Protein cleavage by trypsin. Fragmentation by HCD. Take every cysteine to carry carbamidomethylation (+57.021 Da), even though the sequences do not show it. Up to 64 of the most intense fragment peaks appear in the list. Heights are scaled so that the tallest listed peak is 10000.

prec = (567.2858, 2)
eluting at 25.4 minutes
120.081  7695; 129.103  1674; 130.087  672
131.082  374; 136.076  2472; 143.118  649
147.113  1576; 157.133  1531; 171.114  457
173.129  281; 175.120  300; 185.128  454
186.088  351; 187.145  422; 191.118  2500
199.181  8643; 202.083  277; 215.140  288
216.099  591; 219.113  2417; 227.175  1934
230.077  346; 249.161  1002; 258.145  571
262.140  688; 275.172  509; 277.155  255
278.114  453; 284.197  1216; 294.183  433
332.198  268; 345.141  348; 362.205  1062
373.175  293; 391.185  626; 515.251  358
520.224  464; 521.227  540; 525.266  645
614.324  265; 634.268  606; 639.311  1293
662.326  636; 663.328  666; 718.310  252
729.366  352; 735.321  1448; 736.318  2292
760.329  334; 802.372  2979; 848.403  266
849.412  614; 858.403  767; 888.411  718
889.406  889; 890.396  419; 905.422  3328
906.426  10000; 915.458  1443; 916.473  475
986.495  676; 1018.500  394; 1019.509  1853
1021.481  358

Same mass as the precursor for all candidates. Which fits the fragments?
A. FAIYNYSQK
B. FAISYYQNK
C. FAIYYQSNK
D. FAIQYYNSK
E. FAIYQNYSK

A. How many b and y ions match? 10 for A, 6 for B, 7 for C, 6 for D and 7 for E.

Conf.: 99%
Peak assignments:
147.113 y1 +K
275.172 y2 +Q
362.205 y3 +S
525.266 y4 +Y
639.311 y5 +N
802.372 y6 +Y
915.458 y7 +I
986.495 y8 +A
219.113 b2 +FA
332.198 b3 +I
129.103 y1-H2O
130.087 y1-NH3
258.145 y2-NH3
191.118 a2
120.081 immonium F
136.076 immonium Y
Probably co-isolated: LLGLTNEEDK (2+, m/z 566.30): b2 227.175, y2 262.140, b3 284.197, y3 391.185, y4 520.224, y5 634.268, y6 735.321, y7 848.403, y8 905.422, y9 1018.500